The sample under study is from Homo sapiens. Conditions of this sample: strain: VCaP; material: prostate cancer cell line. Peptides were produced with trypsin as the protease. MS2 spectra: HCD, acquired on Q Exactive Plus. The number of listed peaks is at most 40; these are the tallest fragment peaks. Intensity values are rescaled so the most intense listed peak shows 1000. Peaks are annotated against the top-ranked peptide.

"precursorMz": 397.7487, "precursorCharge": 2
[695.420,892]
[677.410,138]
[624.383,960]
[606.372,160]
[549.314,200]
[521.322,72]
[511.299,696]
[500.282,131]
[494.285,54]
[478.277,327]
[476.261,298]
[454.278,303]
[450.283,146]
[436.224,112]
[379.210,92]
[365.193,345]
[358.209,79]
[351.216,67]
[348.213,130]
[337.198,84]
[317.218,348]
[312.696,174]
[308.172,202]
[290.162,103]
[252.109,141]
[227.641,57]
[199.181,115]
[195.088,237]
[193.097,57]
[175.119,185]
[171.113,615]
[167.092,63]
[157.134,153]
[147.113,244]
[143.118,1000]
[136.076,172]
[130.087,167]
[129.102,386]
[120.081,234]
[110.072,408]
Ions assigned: 147.113 y1 +K, 317.218 y3 +GL, 454.278 y4 +H, 227.641 y4^2+, 511.299 y5 +G, 624.383 y6 +L, 312.696 y6^2+, 695.420 y7 +A, 348.213 y7^2+, 171.113 b2 +VA, 478.277 b5 +LGH, 129.102 y1-H2O, 130.087 y1-NH3, 143.118 a2, 450.283 a5, 167.092 int. GH-CO, 195.088 int. GH, 252.109 int. GHG, 308.172 int. LGH, 365.193 int. LGHG, 379.210 int. ALGH, 110.072 immonium H
Best candidate: VALGHGLK - 0.99
Mods: none
Formula: C36H63N11O9
Monoisotopic mass: 793.4810 Da
Mass error: +2.3 ppm
Intensity explained: 77%
Cleavages seen: 6 of 7
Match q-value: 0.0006
Protein match: FACT complex subunit SSRP1 (SSRP1, Q08945)
Position in protein: 56-63
Taxon: Homo sapiens
Neutral mass: 793.483 Da
Stretches of unproven order: G6-L7